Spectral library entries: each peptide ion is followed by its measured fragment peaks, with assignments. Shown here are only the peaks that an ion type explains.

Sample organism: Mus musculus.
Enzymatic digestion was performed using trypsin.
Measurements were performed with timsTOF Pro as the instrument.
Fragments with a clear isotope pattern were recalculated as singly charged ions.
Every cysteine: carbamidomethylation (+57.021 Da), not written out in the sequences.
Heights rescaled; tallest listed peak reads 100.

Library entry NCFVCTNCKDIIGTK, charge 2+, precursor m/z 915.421
230.147 1 y2-H2O
275.078 9 b2
305.176 5 y3
418.266 7 y4
422.146 17 b3
493.222 3 a4
521.211 4 b4
566.794 1 y10-NH3(2+)
629.361 1 y6-NH3
646.373 5 y6
650.245 3 b10(2+)
664.230 2 b5-NH3
706.789 2 b11(2+)
769.864 3 y13-NH3(2+)
774.471 2 y7
782.297 3 b6
858.409 4 y14(2+)
1048.551 4 y9
1149.593 6 y10
1309.624 9 y11
1412.590 2 b11
1555.773 8 y13
1829.829 100 p
Reliability: 99%